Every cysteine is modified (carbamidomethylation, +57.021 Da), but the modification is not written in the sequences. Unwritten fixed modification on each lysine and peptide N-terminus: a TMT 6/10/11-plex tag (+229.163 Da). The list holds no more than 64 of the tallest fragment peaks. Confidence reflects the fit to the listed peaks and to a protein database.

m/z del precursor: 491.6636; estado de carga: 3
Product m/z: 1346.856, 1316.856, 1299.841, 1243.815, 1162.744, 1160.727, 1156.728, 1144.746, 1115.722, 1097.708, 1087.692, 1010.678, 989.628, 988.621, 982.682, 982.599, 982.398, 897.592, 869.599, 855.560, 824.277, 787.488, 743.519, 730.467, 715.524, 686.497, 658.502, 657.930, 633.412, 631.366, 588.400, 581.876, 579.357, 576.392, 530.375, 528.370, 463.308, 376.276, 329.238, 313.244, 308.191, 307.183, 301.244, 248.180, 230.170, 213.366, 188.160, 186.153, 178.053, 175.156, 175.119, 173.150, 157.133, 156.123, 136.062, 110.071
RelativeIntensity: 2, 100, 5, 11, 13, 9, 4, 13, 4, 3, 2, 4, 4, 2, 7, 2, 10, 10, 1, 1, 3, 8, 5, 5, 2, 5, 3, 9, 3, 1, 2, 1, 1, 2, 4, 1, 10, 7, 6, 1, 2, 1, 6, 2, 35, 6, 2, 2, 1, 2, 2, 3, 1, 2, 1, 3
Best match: VKGPGISK
Chance of being right: 99%
Close rivals: -
PTMs: only the fixed ones
Precursor error: -0.3 ppm
Explained intensity: 38%
Bonds covered: 7 of 7
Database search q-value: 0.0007
Measured neutral mass: 1471.969 Da
Assigned peaks: 230.170 [intact tag] | 1144.746 [y7] | 463.308 [y2] | 897.592 [b5] | 787.488 [y6] | 982.682 [a6] | 376.276 [y1] | 301.244 [a1] | 329.238 [b1] | 730.467 [y5] | 686.497 [b2] | 743.519 [b3] | 1010.678 [b6] | 658.502 [a2] | 1097.708 [b7] | 633.412 [y4] | 576.392 [y3] | 715.524 [a3] | 869.599 [a5]

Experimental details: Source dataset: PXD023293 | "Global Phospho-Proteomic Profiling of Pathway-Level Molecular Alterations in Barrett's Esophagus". This sample is of Homo sapiens origin. The sample: material: esophageal biopsy; multiplexed: Barrett's esophagus, paired adjacent normal and non-Barrett's control biopsies. Digested with trypsin. Mass spectrometer: Q Exactive HF-X. Fragment peaks have been charge-reduced to 1+ wherever their charge could be determined.